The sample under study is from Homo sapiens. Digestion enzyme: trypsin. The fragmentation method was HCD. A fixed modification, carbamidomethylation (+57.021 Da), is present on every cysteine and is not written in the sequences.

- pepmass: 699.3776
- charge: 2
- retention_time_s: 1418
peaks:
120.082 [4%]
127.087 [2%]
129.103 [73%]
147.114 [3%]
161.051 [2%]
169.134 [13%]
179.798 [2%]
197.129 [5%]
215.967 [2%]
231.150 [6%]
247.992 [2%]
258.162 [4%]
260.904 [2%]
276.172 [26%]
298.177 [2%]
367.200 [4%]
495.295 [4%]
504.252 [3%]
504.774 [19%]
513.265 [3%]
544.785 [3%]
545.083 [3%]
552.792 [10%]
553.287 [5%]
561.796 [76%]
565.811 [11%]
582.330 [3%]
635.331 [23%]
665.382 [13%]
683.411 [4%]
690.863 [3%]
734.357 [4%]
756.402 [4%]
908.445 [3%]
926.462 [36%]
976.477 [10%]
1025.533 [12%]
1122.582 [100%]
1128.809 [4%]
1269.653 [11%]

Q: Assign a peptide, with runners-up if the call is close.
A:
* KFPVTENSKGYK	0.99

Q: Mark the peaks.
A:
- immonium F, 120.08
- y1-H2O+, 129.10
- y1+, 147.11
- internal-PV-CO, 169.13
- internal-PV, 197.13
- b2-H2O+, 258.16
- b2+, 276.17
- internal-PVT, 298.18
- y3+, 367.20
- y4+, 495.30
- y9++, 513.27
- y10-H2O++, 552.79
- y10-NH3++, 553.29
- y10++, 561.80
- y5+, 582.33
- y11++, 635.33
- precursor-NH3++, 690.86
- y8-H2O+, 908.45
- y8+, 926.46
- y9+, 1025.53
- y10+, 1122.58
- y11+, 1269.65

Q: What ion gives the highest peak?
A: It is y10+ at m/z 1122.582: the last 10 residues (PVTENSKGYK), charge 1+.

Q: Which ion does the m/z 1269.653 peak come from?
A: Ion y11+ is the peak at m/z 1269.653: the last 11 residues (FPVTENSKGYK), charge 1+.